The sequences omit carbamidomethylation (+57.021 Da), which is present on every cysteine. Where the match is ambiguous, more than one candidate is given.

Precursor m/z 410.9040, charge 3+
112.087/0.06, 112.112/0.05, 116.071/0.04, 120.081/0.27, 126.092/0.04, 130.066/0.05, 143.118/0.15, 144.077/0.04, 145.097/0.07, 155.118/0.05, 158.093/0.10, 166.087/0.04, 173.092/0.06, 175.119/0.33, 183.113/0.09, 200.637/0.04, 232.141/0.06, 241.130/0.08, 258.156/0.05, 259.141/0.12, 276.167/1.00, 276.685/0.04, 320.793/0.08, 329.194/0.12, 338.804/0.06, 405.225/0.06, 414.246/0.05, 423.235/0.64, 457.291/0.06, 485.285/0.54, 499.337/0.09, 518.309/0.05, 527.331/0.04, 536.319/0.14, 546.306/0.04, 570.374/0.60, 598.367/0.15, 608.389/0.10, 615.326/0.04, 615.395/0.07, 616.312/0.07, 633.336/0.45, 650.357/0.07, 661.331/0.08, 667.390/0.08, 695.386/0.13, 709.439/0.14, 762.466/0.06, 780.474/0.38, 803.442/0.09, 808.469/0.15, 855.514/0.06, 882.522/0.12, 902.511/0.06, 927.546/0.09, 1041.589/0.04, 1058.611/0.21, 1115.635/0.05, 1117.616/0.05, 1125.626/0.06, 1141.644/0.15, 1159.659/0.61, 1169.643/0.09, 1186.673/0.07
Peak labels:
112.087: imm(R-NH3)
120.081: imm(F)
145.097: a2
158.093: y1-NH3
173.092: b2
175.119: y1
258.156: y2-H2O
259.141: y2-NH3
276.167: y2
329.194: b3
405.225: precursor-NH3(3+)
414.246: internal TRVG
423.235: y3
457.291: a5
485.285: b5
518.309: y4-H2O
536.319: y4
570.374: a6
598.367: b6
615.326: y5-H2O
616.312: y5-NH3
633.336: y5
667.390: a7
695.386: b7
780.474: a8
803.442: y7
808.469: b8
902.511: y8
1041.589: y9-NH3
1058.611: y9
1141.644: y10-H2O
1159.659: y10
Peptide candidates:
1. ATRVGIN(-nh3)IFTR	fair, 75%
2. anything else	speculative, 25%
Observed mass: 1229.690 Da

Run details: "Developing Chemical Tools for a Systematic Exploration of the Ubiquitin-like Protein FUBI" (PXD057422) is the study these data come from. The analysed material came from Homo sapiens. Recorded for this sample: strain: HEK293T; material: cell lysate pulldown; extract: neutravidin affinity pulldown. Proteins were proteolysed with trypsin. Note that the instrument was Orbitrap Exploris 480. Fragments with a clear isotope pattern were recalculated as singly charged ions.